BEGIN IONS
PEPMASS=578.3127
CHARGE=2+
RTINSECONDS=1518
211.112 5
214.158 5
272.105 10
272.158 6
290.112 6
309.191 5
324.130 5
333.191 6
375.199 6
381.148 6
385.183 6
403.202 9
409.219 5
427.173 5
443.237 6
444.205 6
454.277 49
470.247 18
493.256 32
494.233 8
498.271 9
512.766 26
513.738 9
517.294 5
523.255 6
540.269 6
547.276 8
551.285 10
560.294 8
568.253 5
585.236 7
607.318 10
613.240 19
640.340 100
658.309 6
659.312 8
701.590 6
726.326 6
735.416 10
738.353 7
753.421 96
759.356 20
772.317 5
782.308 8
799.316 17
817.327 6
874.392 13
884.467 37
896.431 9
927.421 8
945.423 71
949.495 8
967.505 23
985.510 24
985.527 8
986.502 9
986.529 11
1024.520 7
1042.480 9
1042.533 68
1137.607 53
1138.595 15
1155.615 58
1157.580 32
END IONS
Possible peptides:
1) LGTMLADHGLK	99%
Modified residues: none | Elemental formula: C50H86N14O15S | Calculated monoisotopic mass: 1154.6118 Da | Intensity explained: 54% | Species: Caulobacter vibrioides | Precursor neutral mass: 1154.611 Da | Residues whose order the peaks leave open: A6-D7, H8-G9, L10-K11
Assigned peaks: 640.340 -> y6; 753.421 -> y7; 1042.533 -> y10; 1155.615 -> prec; 454.277 -> y4; 884.467 -> y8; 493.256 -> y9++; 512.766 -> y10-H2O++; 985.510 -> y9; 967.505 -> y9-H2O; 551.285 -> y5-H2O; 735.416 -> y7-H2O; 896.431 -> b9; 498.271 -> b5-H2O; 403.202 -> b4; 1024.520 -> y10-H2O; 272.158 -> b3; 381.148 -> int ADHG; 385.183 -> b4-H2O; 324.130 -> int ADH

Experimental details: The sample was sourced from Caulobacter vibrioides NA1000. The protease here was trypsin. Source instrument: timsTOF Pro.